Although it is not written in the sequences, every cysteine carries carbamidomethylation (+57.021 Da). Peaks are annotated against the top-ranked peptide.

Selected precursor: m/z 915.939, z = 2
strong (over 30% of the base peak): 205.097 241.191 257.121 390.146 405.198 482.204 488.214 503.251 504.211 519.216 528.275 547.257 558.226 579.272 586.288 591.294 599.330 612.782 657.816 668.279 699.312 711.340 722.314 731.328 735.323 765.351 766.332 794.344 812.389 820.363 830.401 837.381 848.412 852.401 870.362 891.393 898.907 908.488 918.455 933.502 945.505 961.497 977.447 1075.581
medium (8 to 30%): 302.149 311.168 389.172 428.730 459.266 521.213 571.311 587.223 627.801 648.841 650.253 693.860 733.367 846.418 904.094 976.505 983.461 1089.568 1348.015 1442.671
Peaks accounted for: y4 (389.172), y8 (870.362), y9 (983.461), b4 (459.266), b9 (848.412), b10 (961.497), b14 (1442.671), y5-NH3 (519.216), b5-H2O (528.275), b9-H2O (830.401), a10 (933.502)
Best candidate: ILMTSSASGIYGNFGQAN
How sure: low, 60%
Measured neutral mass: 1829.863 Da

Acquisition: Sample organism: Mus musculus. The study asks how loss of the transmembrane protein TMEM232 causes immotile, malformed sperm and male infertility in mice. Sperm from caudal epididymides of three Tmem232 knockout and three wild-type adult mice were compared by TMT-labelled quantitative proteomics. Conditions of this sample: material: sperm from caudal epididymis; time: 8 weeks old; multiplexed genotypes: Tmem232 knockout and wild type. Peptides were produced with trypsin as the protease. Data acquired on timsTOF Pro. The peak lists were processed by MaxQuant, which moves fragments of known charge to their 1+ m/z.